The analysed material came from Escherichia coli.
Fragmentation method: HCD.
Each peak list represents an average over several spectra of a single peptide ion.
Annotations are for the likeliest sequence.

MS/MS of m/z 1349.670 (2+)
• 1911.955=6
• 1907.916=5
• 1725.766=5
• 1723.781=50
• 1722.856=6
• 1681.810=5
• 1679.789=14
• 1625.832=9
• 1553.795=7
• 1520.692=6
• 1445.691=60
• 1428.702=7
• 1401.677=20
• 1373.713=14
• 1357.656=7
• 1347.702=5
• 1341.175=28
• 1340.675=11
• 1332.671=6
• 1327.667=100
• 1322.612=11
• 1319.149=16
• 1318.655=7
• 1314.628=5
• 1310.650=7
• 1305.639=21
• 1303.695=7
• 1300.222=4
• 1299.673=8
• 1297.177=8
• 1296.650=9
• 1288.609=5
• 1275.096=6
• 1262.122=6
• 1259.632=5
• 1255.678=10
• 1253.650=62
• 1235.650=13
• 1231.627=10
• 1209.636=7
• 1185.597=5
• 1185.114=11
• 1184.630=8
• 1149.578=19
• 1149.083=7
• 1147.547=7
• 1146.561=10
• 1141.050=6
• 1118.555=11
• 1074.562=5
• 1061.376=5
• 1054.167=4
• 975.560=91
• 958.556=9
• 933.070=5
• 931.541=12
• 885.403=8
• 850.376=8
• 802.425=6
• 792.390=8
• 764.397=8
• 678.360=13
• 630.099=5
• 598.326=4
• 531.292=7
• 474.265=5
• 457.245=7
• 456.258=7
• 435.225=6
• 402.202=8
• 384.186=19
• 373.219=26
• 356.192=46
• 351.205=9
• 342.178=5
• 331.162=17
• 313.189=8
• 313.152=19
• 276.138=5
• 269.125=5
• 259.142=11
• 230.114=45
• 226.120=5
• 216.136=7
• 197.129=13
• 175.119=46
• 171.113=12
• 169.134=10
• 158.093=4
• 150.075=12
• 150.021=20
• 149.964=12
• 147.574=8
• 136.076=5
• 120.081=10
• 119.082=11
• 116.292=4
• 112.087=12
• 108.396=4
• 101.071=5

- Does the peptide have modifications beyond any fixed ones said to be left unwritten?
  Yes, list a sodium ion in place of a proton on D14.

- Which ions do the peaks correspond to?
  101.071 -> imm. Q; 112.087 -> imm. R-NH3; 120.081 -> imm. F; 136.076 -> imm. Y; 158.093 -> y1-NH3; 169.134 -> int(PV-CO); 171.113 -> int(VA); 175.119 -> y1; 197.129 -> int(PV); 226.120 -> int(PQ); 230.114 -> b2; 259.142 -> y2-NH3; 313.152 -> b3-H2O; 331.162 -> b3; 356.192 -> y3-NH3; 373.219 -> y3; 384.186 -> b4-H2O; 402.202 -> b4; 456.258 -> y4-H2O; 457.245 -> y4-NH3; 474.265 -> y4; 531.292 -> y5; 598.326 -> b6; 678.360 -> y6; 958.556 -> y9-NH3; 975.560 -> y9; 1149.083 -> y21(2+); 1235.650 -> y11-H2O; 1253.650 -> y11; 1340.675 -> precursor-H2O(2+); 1341.175 -> precursor-NH3(2+); 1428.702 -> b14-NH3; 1445.691 -> b14; 1723.781 -> b16; 1907.916 -> b18; 1911.955 -> y17-NH3

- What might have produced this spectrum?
  TQTAPVATPQELADYDAIIFGTPTR plus a sodium ion in place of a proton (+21.982 Da), site not determined, probability 99%

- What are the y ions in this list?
  y1, y3, y4, y5, y6, y9, y11 and y21.

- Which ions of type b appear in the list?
  b2, b3, b4, b6, b14, b16 and b18.

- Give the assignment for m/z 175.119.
  The ion at m/z 175.119 is y1, corresponding to the last residue (R), charge 1+.